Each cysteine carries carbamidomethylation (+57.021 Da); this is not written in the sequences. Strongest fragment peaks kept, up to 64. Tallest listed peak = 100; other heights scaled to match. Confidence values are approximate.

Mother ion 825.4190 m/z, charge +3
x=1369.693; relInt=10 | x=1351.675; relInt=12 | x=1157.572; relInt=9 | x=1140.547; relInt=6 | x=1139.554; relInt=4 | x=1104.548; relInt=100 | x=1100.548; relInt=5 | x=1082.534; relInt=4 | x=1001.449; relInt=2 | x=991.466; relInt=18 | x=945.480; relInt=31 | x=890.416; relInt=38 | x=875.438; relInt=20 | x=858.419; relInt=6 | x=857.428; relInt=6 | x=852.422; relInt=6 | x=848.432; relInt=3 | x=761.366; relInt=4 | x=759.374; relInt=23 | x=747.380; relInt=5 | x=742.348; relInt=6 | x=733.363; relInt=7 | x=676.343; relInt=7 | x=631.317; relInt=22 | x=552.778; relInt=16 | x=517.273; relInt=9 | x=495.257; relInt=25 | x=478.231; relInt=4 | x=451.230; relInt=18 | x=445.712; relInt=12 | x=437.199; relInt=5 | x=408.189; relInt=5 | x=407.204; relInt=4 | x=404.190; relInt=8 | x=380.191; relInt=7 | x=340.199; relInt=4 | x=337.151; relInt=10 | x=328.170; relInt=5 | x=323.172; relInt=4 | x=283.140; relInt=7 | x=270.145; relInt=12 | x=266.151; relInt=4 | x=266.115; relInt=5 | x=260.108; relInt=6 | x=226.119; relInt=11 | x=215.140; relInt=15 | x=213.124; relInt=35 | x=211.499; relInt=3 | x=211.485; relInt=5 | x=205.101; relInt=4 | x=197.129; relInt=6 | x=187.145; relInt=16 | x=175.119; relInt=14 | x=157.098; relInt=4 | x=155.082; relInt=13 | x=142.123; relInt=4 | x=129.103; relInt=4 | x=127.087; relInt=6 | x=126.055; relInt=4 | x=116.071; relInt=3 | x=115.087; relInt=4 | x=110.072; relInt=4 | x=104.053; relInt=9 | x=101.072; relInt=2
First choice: VLTASDGLLAGN[Deamidated]EKLTMQNLNDR
Posterior probability: 0.75
Lower-ranked matches: VLTASDGLLAGNEKLTMQNLNDR via the M+1 peak - 0.15
The 1 Da shift has two readings: isotope or deamidation.
Source protein: Keratin, type I cytoskeletal 19 (KRT19, P08727); Measured neutral mass: 2473.235 Da
Ions assigned (best match): y1 (175.119) | y3 (404.190) | y4 (517.273) | y5 (631.317) | y6 (759.374) | y6^2 (380.191) | y7 (890.416) | y7^2 (445.712) | y8 (991.466) | y9 (1104.548) | y9^2 (552.778) | y6-NH3 (742.348) | y7-NH3^2 (437.199) | int. LT-CO (187.145) | int. LT-H2O (197.129) | int. LT (215.140) | int. MQ (260.108) | imm(Q) (101.072) | imm(M) (104.053)

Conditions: Sample: Homo sapiens. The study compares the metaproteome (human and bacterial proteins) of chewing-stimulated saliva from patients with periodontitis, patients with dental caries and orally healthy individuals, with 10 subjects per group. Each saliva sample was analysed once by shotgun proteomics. The sample: material: stimulated saliva; extract: LysC and trypsin digest; method: nano-LC C18 reversed phase, Q Exactive HF, top12 DDA HCD. Ion dissociation was performed by HCD.